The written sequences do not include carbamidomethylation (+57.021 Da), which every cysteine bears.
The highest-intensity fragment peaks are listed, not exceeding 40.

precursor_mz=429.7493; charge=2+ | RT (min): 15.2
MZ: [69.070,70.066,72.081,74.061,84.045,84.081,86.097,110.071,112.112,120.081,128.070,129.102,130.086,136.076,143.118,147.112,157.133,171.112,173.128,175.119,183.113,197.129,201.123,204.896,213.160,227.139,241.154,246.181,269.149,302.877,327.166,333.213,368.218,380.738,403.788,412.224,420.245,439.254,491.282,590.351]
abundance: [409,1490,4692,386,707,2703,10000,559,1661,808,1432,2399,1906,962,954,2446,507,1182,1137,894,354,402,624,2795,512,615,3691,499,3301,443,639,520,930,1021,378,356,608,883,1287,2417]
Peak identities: [(72.081, "immonium V"), (84.045, "immonium E-H2O"), (84.081, "immonium K-NH3"), (86.097, "immonium L/I"), (112.112, "a1"), (129.102, "y1-H2O"), (130.086, "y1-NH3"), (143.118, "int(VA-CO)"), (147.112, "y1"), (171.112, "int(VA)"), (241.154, "a2"), (246.181, "y2"), (269.149, "b2"), (333.213, "y3"), (368.218, "b3"), (420.245, "y4"), (439.254, "b4"), (491.282, "y5"), (590.351, "y6")]
Plausible peptides:
  (+26)-IEVASSVK (prob. 85%)
PTMs: an acetaldehyde adduct on the N-terminus | Calculated monoisotopic mass: 857.4858 Da | Mass error: -2.1 ppm | Intensity explained: 72% | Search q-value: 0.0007 | Taxon: Mus musculus | Precursor neutral mass: 857.484 Da

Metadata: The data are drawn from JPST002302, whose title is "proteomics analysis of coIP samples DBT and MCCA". The sample originates from Mus musculus. Experimental condition: genotype: wild type; treatment: IgG control pull-down. The peptides come from proteins digested with trypsin. Instrument and fragmentation method: Q Exactive, HCD.